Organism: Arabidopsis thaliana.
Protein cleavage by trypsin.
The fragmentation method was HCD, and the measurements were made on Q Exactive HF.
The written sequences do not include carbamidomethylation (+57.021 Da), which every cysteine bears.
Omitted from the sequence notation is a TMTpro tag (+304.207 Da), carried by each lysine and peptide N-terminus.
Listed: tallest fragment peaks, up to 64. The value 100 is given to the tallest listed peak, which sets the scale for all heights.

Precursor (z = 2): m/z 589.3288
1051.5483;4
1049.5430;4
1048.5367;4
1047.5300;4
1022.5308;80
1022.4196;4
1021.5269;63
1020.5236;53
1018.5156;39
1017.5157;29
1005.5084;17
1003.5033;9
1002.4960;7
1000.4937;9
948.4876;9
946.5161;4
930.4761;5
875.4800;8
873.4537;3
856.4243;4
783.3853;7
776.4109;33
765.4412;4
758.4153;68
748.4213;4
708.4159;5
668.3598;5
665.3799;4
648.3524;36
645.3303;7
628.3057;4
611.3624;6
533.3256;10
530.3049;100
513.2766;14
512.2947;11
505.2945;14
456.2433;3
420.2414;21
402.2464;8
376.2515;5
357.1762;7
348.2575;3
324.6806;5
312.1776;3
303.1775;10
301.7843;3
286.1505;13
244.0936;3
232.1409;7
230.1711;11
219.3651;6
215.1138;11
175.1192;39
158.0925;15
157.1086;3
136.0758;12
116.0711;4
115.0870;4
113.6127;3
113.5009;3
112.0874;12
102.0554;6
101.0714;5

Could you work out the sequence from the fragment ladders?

Converting the precursor at m/z 589.3288 (2+) to neutral mass gives 1176.643 Da.

Stepping through the y ions from the C-terminus, beginning from water plus a proton (19.018):
y1 175.1192: +156.1014 = R
y2 232.1409: +57.0217 = G
y3 303.1775: +71.0366 = A
y4 402.2464: +99.0689 = V
y5 530.3049: +128.0585 = Q
y6 645.3303: +115.0254 = D
y7 758.4153: +113.0850 = L/I
Interval from the last y ion to the full peptide (MH+): 419.24 = D with the terminal +304.21

b ions, from the N-terminus, starting at a proton (1.007):
b1 420.2414: +419.2341 = D with the terminal +304.21
b2 533.3256: +113.0842 = L/I
b3 648.3524: +115.0268 = D
b4 776.4109: +128.0585 = Q
b5 875.4800: +99.0691 = V
b6 946.5161: +71.0361 = A
Taking water and the last b ion from MH+ leaves 213.12 = perhaps G + R, or N + V (order unknown)

The match is the peptide DLDQVAGR. Its calculated mass is 1176.642 Da. The ladders do not distinguish L from I.

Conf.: 99%
Peak assignments: y(1) 175.1192; y(2) 232.1409; y(3) 303.1775; y(4) 402.2464; y(5) 530.3049; y(6) 645.3303; y(7) 758.4153; b(1) 420.2414; b(2) 533.3256; b(3) 648.3524; b(4) 776.4109; b(5) 875.4800; b(6) 946.5161; y(1)-H2O 157.1086; y(1)-NH3 158.0925; y(2)-NH3 215.1138; y(3)-NH3 286.1505; y(5)-NH3 513.2766; y(6)-NH3 628.3057; a(4) 748.4213; DQ internal 244.0936; LDQ internal 357.1762; LDQV internal 456.2433; Q immonium 101.0714; R-NH3 immonium 112.0874